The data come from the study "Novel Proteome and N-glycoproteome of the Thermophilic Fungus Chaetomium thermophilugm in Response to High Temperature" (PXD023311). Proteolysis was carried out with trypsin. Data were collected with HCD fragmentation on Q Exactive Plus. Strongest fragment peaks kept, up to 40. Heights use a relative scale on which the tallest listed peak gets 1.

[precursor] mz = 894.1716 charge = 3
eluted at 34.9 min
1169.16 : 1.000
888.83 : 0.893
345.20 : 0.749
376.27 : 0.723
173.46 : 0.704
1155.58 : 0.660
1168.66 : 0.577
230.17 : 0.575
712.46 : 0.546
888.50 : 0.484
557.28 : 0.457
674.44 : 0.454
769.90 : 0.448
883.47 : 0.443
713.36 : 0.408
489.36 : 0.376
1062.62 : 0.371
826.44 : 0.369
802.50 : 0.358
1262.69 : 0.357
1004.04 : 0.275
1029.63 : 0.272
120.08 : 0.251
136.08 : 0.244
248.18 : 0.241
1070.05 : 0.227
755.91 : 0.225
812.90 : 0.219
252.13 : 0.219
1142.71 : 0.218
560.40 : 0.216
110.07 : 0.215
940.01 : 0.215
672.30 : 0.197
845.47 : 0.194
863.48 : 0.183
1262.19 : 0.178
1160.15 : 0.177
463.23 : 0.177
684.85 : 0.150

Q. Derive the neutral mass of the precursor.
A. Multiplying (m/z − 1.00728) by 3 gives a neutral mass of 2679.493 Da.

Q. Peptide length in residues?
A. Length: 20 residues.

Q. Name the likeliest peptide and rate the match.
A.
1) [TMT6plex]-DPN[Deamidated]DREAVIQGIINLQNALK[TMT6plex] - 0.99

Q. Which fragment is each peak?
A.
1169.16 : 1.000 [y19++ isotope]
888.83 : 0.893 [prec-NH3+++ isotope]
345.20 : 0.749 [b1+]
376.27 : 0.723 [y1+]
173.46 : 0.704 [?]
1155.58 : 0.660 [?]
1168.66 : 0.577 [y19++]
230.17 : 0.575 [whole tag]
712.46 : 0.546 [?]
888.50 : 0.484 [prec-NH3+++]
557.28 : 0.457 [b3+]
674.44 : 0.454 [y4+]
769.90 : 0.448 [b12++]
883.47 : 0.443 [b14++]
713.36 : 0.408 [b11++]
489.36 : 0.376 [y2+]
1062.62 : 0.371 [y17++]
826.44 : 0.369 [b13++]
802.50 : 0.358 [y5+]
1262.69 : 0.357 [?]
1004.04 : 0.275 [b16++]
1029.63 : 0.272 [y7+]
120.08 : 0.251 [?]
136.08 : 0.244 [?]
248.18 : 0.241 [?]
1070.05 : 0.227 [?]
755.91 : 0.225 [?]
812.90 : 0.219 [?]
252.13 : 0.219 [?]
1142.71 : 0.218 [y8+]
560.40 : 0.216 [y3+]
110.07 : 0.215 [?]
940.01 : 0.215 [b15++]
672.30 : 0.197 [b4+]
845.47 : 0.194 [?]
863.48 : 0.183 [?]
1262.19 : 0.178 [?]
1160.15 : 0.177 [y19-NH3++]
463.23 : 0.177 [?]
684.85 : 0.150 [b10++]

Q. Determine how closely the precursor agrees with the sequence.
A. That is an error of -1.2 ppm, since the calculated m/z is 894.1727.

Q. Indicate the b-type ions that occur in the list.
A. b1, b3, b4, b10, b11, b12, b13, b14, b15 and b16.

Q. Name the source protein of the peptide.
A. Cellobiose dehydrogenase-like protein (CTHT_0022390, G0S434, Chaetomium thermophilum), residues 671 to 690.

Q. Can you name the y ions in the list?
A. y1, y2, y3, y4, y5, y7, y8, y17 and y19.